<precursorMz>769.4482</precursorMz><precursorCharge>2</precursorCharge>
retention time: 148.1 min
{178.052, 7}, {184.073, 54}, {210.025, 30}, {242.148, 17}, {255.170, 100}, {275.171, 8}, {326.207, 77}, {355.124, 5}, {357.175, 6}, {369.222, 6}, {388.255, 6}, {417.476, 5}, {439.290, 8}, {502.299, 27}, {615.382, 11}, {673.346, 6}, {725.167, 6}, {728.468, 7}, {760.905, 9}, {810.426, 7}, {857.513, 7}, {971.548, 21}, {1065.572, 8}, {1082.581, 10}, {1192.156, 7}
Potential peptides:
1. [+27.9949]-IIAIQNEILNLQK [0.90]
Chemical formula: C69H120N18O21 | Theoretical neutral mass: 1536.8875 Da | Error: -3.7 ppm | Bonds covered: 10 of 12 | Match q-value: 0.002 | Taxon: Salmo salar | Measured neutral mass: 1536.882 Da | Stretches of unproven order: I1-I2, Q12-K13
Fragment annotation:
mz,ion
275.171,y2
388.255,y3
502.299,y4
615.382,y5
728.468,y6
857.513,y7
971.548,y8
255.170,b2
326.207,b3
439.290,b4
810.426,b7
1082.581,y9-NH3
242.148,internal IQ
357.175,internal NEI

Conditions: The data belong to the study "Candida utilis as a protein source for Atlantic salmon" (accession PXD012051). Species: Salmo salar. Sample details: material: blood plasma. The protease used was trypsin. Instrument | Q Exactive.